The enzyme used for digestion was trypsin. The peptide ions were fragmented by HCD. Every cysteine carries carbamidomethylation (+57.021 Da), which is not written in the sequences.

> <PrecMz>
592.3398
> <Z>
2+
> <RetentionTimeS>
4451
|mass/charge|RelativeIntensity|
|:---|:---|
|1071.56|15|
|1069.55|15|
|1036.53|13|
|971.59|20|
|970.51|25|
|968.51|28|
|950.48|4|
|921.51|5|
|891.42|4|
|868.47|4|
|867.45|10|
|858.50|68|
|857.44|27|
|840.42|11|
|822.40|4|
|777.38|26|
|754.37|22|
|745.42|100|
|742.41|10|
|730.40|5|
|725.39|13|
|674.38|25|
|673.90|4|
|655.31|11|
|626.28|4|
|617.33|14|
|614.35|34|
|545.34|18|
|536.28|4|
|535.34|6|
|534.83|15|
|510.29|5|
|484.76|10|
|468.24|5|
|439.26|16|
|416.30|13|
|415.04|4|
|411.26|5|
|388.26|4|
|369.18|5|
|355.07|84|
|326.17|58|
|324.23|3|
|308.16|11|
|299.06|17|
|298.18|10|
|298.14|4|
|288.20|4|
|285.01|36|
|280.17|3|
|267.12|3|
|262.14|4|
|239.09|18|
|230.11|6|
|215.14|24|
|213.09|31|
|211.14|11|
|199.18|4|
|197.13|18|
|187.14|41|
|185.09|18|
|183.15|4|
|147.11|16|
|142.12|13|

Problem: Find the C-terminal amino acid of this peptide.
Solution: It is lysine (K).

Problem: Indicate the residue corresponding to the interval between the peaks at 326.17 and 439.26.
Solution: gap=113.09; residue=leucine or isoleucine (L/I); residue mass=113.08

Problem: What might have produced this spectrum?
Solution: DPLLAEEIRK
Assignment confidence: 99%

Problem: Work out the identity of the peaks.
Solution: y1 (147.11), y3 (416.30), y4 (545.34), y5 (674.38), y6 (745.42), y7 (858.50), y8 (971.59), y9²⁺ (534.83), b2 (213.09), b3 (326.17), b4 (439.26), b5 (510.29), b3-H2O (308.16), a2 (185.09), a3 (298.18), a4 (411.26), internal PLL (324.23)
Probably co-isolated: ITLDQPEAAVK/2 at m/z 592.83, with b2 (215.14), y4 (388.26), y6 (614.35), y7 (742.41), y8 (857.44)